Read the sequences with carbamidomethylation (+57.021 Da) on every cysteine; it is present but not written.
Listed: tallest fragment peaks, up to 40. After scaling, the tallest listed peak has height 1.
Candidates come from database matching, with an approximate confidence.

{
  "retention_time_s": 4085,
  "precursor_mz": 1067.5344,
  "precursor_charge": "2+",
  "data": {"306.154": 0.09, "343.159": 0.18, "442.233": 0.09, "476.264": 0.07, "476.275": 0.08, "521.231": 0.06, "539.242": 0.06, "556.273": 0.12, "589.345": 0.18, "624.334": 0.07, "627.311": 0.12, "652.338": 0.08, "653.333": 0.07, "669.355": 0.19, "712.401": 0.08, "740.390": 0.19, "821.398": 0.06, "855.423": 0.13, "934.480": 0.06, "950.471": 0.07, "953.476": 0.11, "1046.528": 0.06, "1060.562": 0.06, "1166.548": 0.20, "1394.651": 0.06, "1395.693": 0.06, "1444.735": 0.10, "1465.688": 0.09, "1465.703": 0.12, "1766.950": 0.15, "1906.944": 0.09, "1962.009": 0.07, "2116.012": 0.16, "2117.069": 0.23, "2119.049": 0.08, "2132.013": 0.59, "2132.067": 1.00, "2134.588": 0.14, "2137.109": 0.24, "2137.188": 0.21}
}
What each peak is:
y10 1166.548
b7 740.390
b6 669.355
y5 589.345
b3 343.159
b8 855.423
b5 556.273
y13 1465.703
y17(2+) 953.476
y2 306.154
b4 442.233
b6-17 652.338
a7 712.401
y4 476.264
y8 950.471
y12 1394.651
b5-17 539.242
Candidate: DINVNLADLTDTMELGIMR (99%)
Modifications: none; Elemental formula: C89H152N24O32S2; Calculated mass: 2133.0446 Da; Mass error: +4.5 ppm; Source protein: DUF839 domain-containing protein (D1632_10020, A0A3M7LEI0); Protein's organism: Chryseobacterium nematophagum; Order not fixed by the main ion series: D1-I2, T10-D11, T12-E14, G16-I17, M18-R19

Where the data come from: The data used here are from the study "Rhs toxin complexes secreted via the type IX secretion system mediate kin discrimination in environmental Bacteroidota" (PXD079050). The analysed material came from Chryseobacterium nematophagum. Experimental condition: material: culture supernatant (secreted proteins); genotype: wild type; time: overnight culture; extract: TCA precipitation. Protein digestion was performed with trypsin. The instrument in this experiment was timsTOF HT.